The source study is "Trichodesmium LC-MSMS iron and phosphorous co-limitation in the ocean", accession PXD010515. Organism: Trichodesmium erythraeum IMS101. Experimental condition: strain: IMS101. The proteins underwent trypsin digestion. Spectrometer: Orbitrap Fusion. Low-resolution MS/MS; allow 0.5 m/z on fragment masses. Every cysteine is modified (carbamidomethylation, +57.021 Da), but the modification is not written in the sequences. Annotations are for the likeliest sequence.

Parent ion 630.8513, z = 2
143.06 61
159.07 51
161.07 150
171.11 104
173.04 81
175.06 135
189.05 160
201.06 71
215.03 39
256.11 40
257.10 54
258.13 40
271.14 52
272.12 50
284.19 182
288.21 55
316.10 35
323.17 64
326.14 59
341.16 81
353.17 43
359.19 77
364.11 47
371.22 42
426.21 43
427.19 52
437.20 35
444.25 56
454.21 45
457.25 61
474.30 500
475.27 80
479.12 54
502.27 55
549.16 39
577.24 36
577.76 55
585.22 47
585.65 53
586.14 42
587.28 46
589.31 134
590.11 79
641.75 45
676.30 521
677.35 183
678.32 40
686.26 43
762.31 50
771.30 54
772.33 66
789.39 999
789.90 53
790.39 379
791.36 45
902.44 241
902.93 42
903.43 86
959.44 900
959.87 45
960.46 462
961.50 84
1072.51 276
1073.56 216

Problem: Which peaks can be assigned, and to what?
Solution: 159.07 = imm. W; 161.07 = a2; 171.11 = b2-H2O; 175.06 = y1; 189.05 = b2; 271.14 = y2-NH3; 284.19 = b3-H2O; 288.21 = y2; 341.16 = b4-H2O; 359.19 = b4; 444.25 = a5; 454.21 = b5-H2O; 457.25 = y3-NH3; 474.30 = y3; 475.27 = y3+i; 585.22 = b6; 589.31 = y4; 676.30 = y5; 677.35 = y5+i; 771.30 = y6-H2O; 772.33 = y6-NH3; 789.39 = y6; 902.44 = y7; 959.44 = y8; 1072.51 = y9; 1073.56 = y9+i

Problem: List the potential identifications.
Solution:
1. TSLGLLSDWLR | secure, 99%

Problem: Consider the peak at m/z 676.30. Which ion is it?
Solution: m/z 676.30 represents y5, namely the last 5 residues (SDWLR), charge 1+.

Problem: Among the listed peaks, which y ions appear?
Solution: y1, y2, y3, y4, y5, y6, y7, y8 and y9.